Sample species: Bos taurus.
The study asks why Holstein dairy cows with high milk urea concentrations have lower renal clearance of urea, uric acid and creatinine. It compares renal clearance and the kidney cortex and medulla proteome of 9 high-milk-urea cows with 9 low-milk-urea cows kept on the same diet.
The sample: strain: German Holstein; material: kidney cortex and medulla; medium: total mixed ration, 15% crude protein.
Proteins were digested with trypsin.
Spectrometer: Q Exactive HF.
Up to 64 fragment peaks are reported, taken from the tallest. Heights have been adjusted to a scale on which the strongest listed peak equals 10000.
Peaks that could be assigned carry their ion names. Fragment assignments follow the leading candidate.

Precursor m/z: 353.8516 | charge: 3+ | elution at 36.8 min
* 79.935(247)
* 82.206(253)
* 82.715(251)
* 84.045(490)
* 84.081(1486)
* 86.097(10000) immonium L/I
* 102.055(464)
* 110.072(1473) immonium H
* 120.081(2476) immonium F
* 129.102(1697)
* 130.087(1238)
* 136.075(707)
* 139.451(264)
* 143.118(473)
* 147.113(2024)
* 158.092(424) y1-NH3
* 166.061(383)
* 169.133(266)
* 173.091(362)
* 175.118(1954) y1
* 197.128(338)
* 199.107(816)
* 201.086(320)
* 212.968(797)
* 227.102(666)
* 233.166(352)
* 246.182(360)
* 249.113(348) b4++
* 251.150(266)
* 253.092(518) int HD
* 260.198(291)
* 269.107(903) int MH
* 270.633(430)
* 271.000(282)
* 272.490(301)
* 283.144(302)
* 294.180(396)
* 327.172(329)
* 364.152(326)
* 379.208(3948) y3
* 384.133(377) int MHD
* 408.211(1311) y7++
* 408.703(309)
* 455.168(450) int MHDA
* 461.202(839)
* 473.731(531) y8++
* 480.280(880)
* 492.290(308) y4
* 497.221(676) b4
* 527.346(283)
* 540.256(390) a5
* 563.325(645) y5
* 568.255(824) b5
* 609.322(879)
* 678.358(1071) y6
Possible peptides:
#1 IMHDAIGFR (secure, 99%)
PTMs: none
Calculated mass: 1058.5331 Da
Intensity explained: 58%
Bond coverage: 7 of 8
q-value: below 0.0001
From protein: Bis(monoacylglycero)phosphate synthase CLN5 (CLN5, Q1ZYR0)
Species: Bos taurus
Neutral mass: 1058.533 Da